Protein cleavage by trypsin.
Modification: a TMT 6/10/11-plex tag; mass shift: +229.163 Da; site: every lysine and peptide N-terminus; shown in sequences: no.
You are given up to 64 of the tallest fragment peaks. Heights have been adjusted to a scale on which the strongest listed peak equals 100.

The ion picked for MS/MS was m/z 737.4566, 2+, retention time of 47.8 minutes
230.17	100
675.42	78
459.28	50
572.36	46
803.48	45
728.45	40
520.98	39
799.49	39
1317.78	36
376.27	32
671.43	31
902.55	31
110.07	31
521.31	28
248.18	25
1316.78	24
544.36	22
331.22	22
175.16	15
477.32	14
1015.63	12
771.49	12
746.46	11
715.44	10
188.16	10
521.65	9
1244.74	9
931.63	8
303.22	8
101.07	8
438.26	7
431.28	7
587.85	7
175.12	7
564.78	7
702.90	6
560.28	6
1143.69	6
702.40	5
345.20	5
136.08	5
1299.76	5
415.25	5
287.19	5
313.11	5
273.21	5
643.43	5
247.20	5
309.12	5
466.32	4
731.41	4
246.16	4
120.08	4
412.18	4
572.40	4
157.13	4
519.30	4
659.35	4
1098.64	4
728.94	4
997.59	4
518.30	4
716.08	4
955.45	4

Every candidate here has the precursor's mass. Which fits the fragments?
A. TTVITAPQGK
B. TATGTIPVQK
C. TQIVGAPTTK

C; TQIVGAPTTK. b and y ions with a match: 5 for A, 5 for B and 16 for C.

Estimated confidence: almost certain, 99%
Marked peaks: 101.07: imm Q | 230.17: cleaved tag | 303.22: a1 | 331.22: b1 | 376.27: y1 | 431.28: a2 | 459.28: b2 | 477.32: y2 | 544.36: a3 | 572.36: b3 | 643.43: a4 | 671.43: b4 | 675.42: y4 | 728.45: b5 | 728.94: precursor-NH3^2 | 746.46: y5 | 771.49: a6 | 799.49: b6 | 803.48: y6 | 902.55: y7 | 997.59: b8 | 1015.63: y8 | 1098.64: b9 | 1143.69: y9